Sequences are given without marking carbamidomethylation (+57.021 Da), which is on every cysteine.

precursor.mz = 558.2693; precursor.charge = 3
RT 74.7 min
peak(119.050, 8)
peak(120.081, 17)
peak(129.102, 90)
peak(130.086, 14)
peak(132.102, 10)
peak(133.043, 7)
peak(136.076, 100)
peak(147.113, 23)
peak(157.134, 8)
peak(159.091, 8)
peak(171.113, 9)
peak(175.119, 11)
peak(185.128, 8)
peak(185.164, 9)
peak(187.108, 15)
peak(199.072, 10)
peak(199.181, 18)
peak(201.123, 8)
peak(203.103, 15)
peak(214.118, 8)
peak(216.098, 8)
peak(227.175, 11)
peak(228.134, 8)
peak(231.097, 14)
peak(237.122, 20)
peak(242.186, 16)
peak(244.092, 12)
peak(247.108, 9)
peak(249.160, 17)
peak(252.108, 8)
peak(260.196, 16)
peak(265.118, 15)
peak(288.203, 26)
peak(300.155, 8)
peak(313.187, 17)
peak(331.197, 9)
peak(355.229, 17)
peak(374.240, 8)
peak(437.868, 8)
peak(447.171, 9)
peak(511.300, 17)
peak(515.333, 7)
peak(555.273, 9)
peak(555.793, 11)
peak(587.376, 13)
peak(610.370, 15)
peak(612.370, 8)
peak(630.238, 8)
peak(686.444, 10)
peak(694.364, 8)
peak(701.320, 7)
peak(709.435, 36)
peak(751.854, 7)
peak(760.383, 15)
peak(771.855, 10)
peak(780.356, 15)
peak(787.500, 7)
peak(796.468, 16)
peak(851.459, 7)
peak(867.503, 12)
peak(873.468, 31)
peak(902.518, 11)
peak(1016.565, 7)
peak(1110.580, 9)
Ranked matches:
1. IGTYEWNDDRLYK, probability 0.90
Modifications: none; Chemical formula: C76H109N19O24; Mass error: -1.9 ppm; Matched intensity: 31%; Residues the ladder does not order: Y4-E5, W6-Y12
Ion assignments: 136.08 (immonium Y); 129.10 (y_1-H2O); 147.11 (y_1); 780.36 (y_12++); 130.09 (y_1-NH3); 771.86 (y_12-NH3++); 171.11 (b_2); 555.27 (y_8++); 159.09 (immonium W); 751.85 (y_11++); 701.32 (y_10++)

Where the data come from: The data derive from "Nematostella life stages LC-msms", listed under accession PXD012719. Sample species: Nematostella vectensis. Protein digestion was performed with trypsin. For these measurements the instrument was Q Exactive and fragmentation was done by HCD.